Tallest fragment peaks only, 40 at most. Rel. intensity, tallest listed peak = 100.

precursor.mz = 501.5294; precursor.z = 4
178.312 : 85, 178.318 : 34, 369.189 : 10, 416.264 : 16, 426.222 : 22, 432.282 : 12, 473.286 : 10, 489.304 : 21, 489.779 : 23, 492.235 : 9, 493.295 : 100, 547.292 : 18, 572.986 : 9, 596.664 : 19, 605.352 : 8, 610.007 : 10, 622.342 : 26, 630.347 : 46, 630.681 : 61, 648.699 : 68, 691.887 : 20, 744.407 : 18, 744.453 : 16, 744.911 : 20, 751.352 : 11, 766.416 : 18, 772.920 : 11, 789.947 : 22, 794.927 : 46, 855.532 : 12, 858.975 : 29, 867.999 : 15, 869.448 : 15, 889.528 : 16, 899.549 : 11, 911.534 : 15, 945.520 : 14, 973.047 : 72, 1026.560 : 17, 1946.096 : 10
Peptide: HDRVPDLKDLDPIGKATL
Assignment confidence: 0.99
Lower-ranked matches: none
Formula: C88H147N25O28 | Calculated monoisotopic mass: 2002.0847 Da | Backbone bonds with an ion: 11 of 17 | Protein's organism: Homo sapiens
Peak identities:
369.189 c6++
416.264 z4
426.222 c3
432.282 y4
473.286 z5
489.304 y5
489.779 c8++
547.292 c9++
572.986 c15+++
596.664 c16+++
622.342 c5
630.347 c17+++
630.681 c17+++ isotope
691.887 z13++
766.416 c13++
789.947 z15++
794.927 c14++
858.975 c15++
867.999 z16++
911.534 z9
1026.560 z10

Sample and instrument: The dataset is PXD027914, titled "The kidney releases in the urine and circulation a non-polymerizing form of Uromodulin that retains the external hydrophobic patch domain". The sample was prepared from Homo sapiens. Sample conditions: method: Orbitrap Fusion Lumos, chymotrypsin digest, EThcD. For digestion, chymotrypsin was used. Which fragmentation method? EThcD.